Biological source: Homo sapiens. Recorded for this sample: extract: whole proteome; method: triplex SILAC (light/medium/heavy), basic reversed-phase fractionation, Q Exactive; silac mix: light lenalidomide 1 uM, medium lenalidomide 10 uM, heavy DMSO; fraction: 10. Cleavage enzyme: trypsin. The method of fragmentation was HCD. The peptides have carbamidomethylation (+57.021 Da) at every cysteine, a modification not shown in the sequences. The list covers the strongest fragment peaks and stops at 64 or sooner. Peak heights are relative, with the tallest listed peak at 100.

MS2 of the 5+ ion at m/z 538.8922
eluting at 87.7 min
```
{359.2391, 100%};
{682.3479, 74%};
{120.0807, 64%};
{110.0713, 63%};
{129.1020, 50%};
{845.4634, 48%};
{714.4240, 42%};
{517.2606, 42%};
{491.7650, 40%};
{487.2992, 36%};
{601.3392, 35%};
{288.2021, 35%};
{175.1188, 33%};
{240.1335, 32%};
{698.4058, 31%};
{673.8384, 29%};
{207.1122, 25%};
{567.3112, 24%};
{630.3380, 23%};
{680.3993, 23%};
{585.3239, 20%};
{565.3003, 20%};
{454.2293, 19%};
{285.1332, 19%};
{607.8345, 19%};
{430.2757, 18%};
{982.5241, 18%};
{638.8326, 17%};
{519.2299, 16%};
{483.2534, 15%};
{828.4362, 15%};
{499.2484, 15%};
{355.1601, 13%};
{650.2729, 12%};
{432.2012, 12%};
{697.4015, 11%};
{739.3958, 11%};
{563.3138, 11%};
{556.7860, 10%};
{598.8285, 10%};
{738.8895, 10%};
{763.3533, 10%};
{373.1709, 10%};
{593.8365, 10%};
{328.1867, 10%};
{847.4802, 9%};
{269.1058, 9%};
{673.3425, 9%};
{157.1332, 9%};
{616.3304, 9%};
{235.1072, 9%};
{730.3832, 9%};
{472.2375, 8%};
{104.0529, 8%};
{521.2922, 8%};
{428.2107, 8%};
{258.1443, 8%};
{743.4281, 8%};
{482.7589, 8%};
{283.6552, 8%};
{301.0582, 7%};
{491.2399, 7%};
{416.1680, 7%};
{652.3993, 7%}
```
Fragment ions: 359.2391: y3; 682.3479: y12^2; 120.0807: imm(F); 110.0713: imm(H); 845.4634: y8; 714.4240: y7; 491.7650: y9^2; 487.2992: y5; 601.3392: y6; 288.2021: y2; 175.1188: y1; 240.1335: b2-H2O; 698.4058: b6; 673.8384: y12-NH3^2; 207.1122: SF-CO internal; 567.3112: b5-H2O; 680.3993: b6-H2O; 585.3239: b5; 565.3003: y10^2; 454.2293: b4-H2O; 285.1332: FH internal; 607.8345: b11^2; 430.2757: y4; 982.5241: y9; 638.8326: y11^2; 519.2299: SFFH internal; 483.2534: y9-NH3^2; 828.4362: y8-NH3; 355.1601: b3-H2O; 432.2012: FFH internal; 697.4015: y7-NH3; 739.3958: y13^2 isotope; 563.3138: b10-H2O^2; 556.7860: y10-NH3^2; 598.8285: b11-H2O^2; 738.8895: y13^2; 373.1709: b3; 328.1867: DVL internal; 269.1058: HM internal; 673.3425: y12-H2O^2; 235.1072: SF internal; 730.3832: y13-NH3^2; 472.2375: b4; 104.0529: imm(M); 258.1443: b2
What it could be:
1. EKDVLIKDTTALSFFHMLNGAALR: 99%
Modifications: none; Precursor error: -0.6 ppm; Explained intensity: 81%; Bonds covered: 18 of 23; Protein match: Leucine-rich PPR motif-containing protein, mitochondrial (LRPPRC, P42704); Location: 776-799; Neutral mass: 2689.425 Da; Residues whose order the peaks leave open: E1-K2, K7-A11